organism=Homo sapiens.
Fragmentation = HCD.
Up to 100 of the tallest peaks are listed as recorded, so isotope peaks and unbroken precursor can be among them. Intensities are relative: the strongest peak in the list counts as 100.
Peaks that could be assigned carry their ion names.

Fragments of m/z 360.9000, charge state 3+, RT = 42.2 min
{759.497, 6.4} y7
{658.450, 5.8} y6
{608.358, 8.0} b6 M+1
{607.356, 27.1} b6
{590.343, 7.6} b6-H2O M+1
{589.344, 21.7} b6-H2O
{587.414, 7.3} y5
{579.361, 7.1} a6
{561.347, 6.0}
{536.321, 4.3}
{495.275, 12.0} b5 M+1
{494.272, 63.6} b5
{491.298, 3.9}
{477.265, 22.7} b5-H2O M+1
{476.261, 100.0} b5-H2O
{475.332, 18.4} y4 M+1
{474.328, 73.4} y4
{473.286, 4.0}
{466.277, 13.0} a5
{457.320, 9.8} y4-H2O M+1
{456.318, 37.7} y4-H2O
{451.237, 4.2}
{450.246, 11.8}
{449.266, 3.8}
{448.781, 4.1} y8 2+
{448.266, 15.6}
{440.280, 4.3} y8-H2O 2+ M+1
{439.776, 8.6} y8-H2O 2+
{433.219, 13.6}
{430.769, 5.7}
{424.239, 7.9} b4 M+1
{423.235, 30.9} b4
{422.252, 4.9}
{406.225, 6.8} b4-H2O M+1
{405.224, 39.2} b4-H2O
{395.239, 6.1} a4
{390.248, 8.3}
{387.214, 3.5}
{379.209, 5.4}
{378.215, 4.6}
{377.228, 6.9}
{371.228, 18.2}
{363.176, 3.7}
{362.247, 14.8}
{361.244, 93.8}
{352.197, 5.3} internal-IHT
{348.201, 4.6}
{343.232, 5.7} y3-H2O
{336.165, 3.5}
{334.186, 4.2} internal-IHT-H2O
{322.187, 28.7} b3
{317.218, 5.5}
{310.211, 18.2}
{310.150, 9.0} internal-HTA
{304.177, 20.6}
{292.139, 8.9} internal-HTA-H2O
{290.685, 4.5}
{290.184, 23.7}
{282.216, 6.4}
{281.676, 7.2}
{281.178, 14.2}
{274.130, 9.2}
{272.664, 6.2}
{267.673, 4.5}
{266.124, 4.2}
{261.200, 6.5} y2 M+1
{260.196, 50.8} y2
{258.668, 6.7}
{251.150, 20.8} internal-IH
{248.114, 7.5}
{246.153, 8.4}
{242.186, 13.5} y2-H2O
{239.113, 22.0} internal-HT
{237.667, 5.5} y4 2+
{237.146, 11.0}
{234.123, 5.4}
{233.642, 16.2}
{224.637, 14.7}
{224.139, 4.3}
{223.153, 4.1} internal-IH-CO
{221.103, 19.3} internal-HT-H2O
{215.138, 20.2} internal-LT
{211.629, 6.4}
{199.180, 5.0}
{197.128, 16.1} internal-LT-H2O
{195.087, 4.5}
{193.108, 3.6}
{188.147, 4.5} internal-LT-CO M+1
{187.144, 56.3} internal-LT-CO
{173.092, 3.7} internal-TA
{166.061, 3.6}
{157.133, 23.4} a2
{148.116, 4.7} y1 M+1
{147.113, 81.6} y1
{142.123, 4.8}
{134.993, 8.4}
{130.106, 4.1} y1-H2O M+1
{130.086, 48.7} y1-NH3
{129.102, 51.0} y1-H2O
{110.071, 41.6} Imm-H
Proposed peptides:
  AIHTAILTLK, 90%
Modified residues: none | Formula: C50H89N13O13 | Calculated mass: 1079.6703 Da | Precursor error: +7.3 ppm | Intensity explained: 70% | Taxon: Homo sapiens